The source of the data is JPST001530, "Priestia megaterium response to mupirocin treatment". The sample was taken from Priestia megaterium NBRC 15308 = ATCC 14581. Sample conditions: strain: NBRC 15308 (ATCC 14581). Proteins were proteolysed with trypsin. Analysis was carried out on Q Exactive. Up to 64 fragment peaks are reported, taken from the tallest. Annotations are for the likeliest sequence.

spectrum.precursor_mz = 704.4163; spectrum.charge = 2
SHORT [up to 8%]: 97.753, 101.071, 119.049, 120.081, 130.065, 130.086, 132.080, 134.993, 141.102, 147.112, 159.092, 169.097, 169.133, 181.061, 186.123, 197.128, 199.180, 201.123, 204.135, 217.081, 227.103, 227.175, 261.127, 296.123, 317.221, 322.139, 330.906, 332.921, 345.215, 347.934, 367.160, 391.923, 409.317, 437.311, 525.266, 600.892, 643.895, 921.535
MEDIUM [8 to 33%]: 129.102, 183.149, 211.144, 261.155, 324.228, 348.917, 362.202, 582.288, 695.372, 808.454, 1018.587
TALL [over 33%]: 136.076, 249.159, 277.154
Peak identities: 129.102 [y1-H2O], 130.086 [y1-NH3], 136.076 [immonium Y], 147.112 [y1], 183.149 [internal LP-CO], 186.123 [y2-H2O], 199.180 [internal LL-CO], 204.135 [y2], 211.144 [internal LP], 227.175 [internal LL], 249.159 [a2], 261.155 [y3], 277.154 [b2], 322.139 [internal GYT], 324.228 [internal LLP], 362.202 [y4], 437.311 [internal LLPL], 525.266 [y5], 582.288 [y6], 695.372 [y7], 808.454 [y8], 921.535 [y9], 1018.587 [y10]
Candidate: YLLPLLIGYTGGK
Probability: 0.99
PTMs: none
Monoisotopic mass: 1406.8173 Da
Precursor mass error: +0.5 ppm
Share of listed intensity explained: 84%
Backbone bonds with an ion: 11 of 12
Protein match: Mannitol-specific phosphotransferase enzyme IIA component (mtlA, A0A0B6AB38)
Neutral mass: 1406.818 Da
Stretches of unproven order: Y1-L2